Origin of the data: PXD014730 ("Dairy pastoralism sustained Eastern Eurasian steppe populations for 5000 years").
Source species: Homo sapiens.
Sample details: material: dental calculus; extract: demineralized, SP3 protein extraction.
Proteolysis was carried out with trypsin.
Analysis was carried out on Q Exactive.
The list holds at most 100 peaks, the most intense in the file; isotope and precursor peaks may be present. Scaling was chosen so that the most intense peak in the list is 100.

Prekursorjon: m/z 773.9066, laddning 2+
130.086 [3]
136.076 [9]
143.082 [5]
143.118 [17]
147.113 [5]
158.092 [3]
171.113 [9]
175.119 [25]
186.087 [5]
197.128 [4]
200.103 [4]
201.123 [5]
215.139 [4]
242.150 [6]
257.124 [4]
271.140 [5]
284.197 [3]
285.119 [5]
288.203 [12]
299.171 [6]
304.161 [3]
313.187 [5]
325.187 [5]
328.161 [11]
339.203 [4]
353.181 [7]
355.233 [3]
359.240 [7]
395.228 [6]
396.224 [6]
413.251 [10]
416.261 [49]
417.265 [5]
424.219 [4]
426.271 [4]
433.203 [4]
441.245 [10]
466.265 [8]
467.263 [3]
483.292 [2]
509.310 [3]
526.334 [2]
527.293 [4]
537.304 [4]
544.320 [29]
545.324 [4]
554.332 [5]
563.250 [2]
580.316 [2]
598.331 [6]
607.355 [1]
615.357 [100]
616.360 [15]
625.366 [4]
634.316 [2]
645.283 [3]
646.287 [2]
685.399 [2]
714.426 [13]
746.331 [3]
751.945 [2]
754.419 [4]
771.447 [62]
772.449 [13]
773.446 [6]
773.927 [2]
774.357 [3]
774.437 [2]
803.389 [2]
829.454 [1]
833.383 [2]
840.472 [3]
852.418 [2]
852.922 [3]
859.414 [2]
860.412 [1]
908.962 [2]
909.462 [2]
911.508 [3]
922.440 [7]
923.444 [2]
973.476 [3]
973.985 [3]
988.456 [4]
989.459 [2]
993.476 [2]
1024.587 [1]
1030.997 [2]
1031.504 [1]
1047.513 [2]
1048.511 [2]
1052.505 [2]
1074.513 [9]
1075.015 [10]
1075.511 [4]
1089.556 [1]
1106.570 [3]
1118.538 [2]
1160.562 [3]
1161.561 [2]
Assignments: 175.119 -> y1+; 288.203 -> y2+; 359.240 -> y3+; 416.261 -> y4+; 544.320 -> y5+; 615.357 -> y6+; 714.426 -> y7+; 771.447 -> y8+; 922.440 -> y9+; 993.476 -> y10+; 1106.570 -> y11+; 143.082 -> b2+; 271.140 -> b3+; 328.161 -> b4+; 441.245 -> b5+; 554.332 -> b6+; 625.366 -> b7+; 833.383 -> b9+; 158.092 -> y1-NH3+; 527.293 -> y5-NH3+; 598.331 -> y6-NH3+; 754.419 -> y8-NH3+; 424.219 -> b5-NH3+; 537.304 -> b6-NH3+; 607.355 -> b7-H2O+; 413.251 -> a5+; 526.334 -> a6+; 143.118 -> int(GL-CO); 171.113 -> int(GL); 186.087 -> int(QG); 200.103 -> int(AQ); 242.150 -> int(GAL); 257.124 -> int(AQG); 284.197 -> int(GLL); 299.171 -> int(QGL); 355.233 -> int(GLLA); 417.265 -> y4+ 13C; 545.324 -> y5+ 13C; 616.360 -> y6+ 13C; 772.449 -> y8+ 13C; 773.446 -> y8+ 13C2; 923.444 -> y9+ 13C
Top candidate: AAQGLLAC(triox)GVAQGALR [90%]
Chemical formula: C63H111N21O22S; Monoisotopic mass: 1545.7933 Da; Explained intensity: 71%; Bond coverage: 14 of 15; Protein: Peptidoglycan recognition protein 1 (PGLYRP1, O75594); Protein positions: 147-162; Observed mass: 1545.799 Da; Residues whose order the peaks leave open: none